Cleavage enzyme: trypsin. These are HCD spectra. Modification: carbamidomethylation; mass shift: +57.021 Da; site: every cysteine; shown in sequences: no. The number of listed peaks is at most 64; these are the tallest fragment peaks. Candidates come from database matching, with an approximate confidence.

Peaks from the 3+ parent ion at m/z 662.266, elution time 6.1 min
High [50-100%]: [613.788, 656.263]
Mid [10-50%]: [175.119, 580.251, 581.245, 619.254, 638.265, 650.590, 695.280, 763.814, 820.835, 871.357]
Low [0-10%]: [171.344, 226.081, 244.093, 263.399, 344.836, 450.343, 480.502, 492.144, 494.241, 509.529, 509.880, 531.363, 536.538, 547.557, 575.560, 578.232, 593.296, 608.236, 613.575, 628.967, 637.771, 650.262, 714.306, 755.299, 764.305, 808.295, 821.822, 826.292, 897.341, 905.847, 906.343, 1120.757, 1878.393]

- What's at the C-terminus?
  Arginine (R)

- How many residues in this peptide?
  17 residues.

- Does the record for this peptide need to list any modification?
  No, none.

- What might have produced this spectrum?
  ENTNHDDSSRDSYSSDR (very strong)

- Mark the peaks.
  175.12 y1
226.08 b2-H2O
244.09 b2
547.56 y14^3+
578.23 b5-H2O
580.25 y10^2+
619.25 y16^3+
637.77 y11^2+
656.26 precursor-H2O^3+
695.28 y12^2+
714.31 y6
755.30 y13-NH3^2+
763.81 y13^2+
808.30 b7-H2O
820.84 y14^2+
826.29 b7
871.36 y15^2+
897.34 b16-NH3^2+
905.85 b16^2+
906.34 b16^2+ isotope